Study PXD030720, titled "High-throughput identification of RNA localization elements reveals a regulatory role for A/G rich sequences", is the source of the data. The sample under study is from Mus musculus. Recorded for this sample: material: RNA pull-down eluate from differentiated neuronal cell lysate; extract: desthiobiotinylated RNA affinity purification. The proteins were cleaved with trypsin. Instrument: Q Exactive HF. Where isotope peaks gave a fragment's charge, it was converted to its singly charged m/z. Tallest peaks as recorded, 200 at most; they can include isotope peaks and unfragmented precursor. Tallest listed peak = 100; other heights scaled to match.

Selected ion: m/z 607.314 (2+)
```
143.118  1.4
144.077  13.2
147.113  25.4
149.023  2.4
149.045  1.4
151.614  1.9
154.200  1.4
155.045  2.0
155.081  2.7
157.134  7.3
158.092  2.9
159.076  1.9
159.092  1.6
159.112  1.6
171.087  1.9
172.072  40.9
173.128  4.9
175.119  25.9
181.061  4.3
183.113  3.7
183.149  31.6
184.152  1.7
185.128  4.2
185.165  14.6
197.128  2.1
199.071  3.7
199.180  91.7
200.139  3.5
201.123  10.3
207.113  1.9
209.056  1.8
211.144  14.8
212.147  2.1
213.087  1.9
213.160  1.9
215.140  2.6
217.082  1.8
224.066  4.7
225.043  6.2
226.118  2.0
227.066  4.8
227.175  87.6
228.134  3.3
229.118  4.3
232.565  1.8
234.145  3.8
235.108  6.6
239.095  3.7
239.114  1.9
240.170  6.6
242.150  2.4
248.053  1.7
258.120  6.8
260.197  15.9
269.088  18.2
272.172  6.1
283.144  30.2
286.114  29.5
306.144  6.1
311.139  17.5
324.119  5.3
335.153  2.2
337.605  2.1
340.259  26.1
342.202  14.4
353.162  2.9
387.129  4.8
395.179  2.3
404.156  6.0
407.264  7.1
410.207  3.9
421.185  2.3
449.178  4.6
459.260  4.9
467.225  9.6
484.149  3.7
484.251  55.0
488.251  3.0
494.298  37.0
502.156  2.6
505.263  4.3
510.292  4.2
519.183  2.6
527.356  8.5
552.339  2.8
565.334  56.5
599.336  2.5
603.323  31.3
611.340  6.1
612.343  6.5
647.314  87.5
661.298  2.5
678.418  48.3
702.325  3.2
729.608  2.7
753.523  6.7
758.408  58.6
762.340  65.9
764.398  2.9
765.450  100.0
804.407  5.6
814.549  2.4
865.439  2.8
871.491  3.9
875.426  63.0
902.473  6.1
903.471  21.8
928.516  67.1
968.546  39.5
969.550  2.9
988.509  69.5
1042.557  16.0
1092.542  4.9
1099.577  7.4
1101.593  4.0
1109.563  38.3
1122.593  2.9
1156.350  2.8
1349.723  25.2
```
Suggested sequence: NGNYSLASFLK
Match probability: 99%
Mods: none | Bonds covered: 10 of 10 | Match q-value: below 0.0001 | Source protein: Dedicator of cytokinesis protein 11 (Dock11, A2AF47) | Organism: Mus musculus | Observed mass: 1212.613 Da | Residues the ladder does not order: none
Peak identities:
| m/z | ion |
|---|---|
| 147.113 | y1 |
| 260.197 | y2 |
| 407.264 | y3 |
| 494.298 | y4 |
| 565.334 | y5 |
| 678.418 | y6 |
| 765.450 | y7 |
| 928.516 | y8 |
| 1042.557 | y9 |
| 1099.577 | y10 |
| 172.072 | b2 |
| 286.114 | b3 |
| 449.178 | b4 |
| 155.045 | b2-NH3 |
| 269.088 | b3-NH3 |
| 519.183 | b5-NH3 |
| 702.325 | b7-H2O |
| 144.077 | a2 |
| 258.120 | a3 |
| 421.185 | a4 |
| 306.144 | internal ASF |